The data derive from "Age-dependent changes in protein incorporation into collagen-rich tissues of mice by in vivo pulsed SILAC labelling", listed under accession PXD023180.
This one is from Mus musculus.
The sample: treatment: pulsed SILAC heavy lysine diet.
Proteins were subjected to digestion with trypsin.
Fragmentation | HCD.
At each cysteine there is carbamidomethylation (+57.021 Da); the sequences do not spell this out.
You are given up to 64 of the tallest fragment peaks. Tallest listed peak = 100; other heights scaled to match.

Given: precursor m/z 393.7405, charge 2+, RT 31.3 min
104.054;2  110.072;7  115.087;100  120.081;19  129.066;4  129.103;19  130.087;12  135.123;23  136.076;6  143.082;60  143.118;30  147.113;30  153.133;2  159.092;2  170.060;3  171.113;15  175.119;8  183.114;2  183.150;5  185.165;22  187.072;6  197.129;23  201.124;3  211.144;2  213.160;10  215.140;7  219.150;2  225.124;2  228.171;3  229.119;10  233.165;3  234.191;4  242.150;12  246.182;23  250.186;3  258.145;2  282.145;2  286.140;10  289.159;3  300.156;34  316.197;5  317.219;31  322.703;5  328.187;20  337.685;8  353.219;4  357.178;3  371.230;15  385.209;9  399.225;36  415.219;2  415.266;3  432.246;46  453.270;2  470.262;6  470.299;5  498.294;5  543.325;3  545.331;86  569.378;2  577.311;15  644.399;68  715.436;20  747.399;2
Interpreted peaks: y1 +K 147.113, y2 +V 246.182, y3 +A 317.219, y4 +D 432.246, y5 +L 545.331, y6 +V 644.399, y6^2 322.703, y7 +A 715.436, b2 +AA 143.082, b3 +V 242.150, b5 +LD 470.262, y1-H2O 129.103, y1-NH3 130.087, y2-H2O 228.171, y4-NH3 415.219, a2 115.087, internal AV-CO 143.118, internal AV 171.113, internal VL-CO 185.165, internal DA 187.072, internal LD-CO 201.124, internal VL 213.160, internal LD 229.119, internal DAV 286.140, internal LDA 300.156, internal VLD 328.187, internal AVLD 399.225
Hits:
* AAVLDAVK: confident, 99%
Monoisotopic mass: 785.4647 Da
Intensity explained: 77%
Bonds covered: 7 of 7
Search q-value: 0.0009
Protein match: Collagen alpha-3(VI) chain (Col6a3, E9PWQ3)
Organism: Mus musculus
Neutral mass: 785.466 Da
Order taken from the database: none